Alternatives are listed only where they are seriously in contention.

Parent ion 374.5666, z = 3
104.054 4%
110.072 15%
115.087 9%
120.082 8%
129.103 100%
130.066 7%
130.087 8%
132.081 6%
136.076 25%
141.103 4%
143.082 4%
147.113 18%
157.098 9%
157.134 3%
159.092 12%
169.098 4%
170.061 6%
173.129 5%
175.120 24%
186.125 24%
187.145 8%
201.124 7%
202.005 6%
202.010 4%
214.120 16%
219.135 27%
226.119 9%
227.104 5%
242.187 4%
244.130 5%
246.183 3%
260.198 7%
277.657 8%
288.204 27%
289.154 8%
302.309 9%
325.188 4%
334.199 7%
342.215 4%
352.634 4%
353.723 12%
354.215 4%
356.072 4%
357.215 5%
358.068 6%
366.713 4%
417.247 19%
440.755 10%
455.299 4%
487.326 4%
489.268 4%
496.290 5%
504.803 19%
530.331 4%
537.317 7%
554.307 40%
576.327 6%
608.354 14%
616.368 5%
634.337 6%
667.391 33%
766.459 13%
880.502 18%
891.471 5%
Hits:
1) IKNVIHELR (confidence 99%)
Elemental formula: C50H88N16O13
Precursor error: +5.6 ppm
Cleavages seen: 8 of 8
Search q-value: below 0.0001
Protein: Cytoplasmic dynein 1 heavy chain 1 (DYNC1H1, E1BDX8)
Neutral mass: 1120.678 Da
Order not fixed by the main ion series: none
Fragment ions:
mz,ion
175.120,y1
288.204,y2
417.247,y3
554.307,y4
277.657,y4++
667.391,y5
334.199,y5++
766.459,y6
880.502,y7
440.755,y7++
504.803,y8++
242.187,b2
455.299,b4
496.290,y8-NH3++
342.215,int(KNV)
110.072,immonium H

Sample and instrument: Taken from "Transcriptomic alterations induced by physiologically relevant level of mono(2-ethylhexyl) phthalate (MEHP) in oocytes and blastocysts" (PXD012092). In terms of species, the sample is from Bos taurus. Enzyme: trypsin. Instrument: Q Exactive.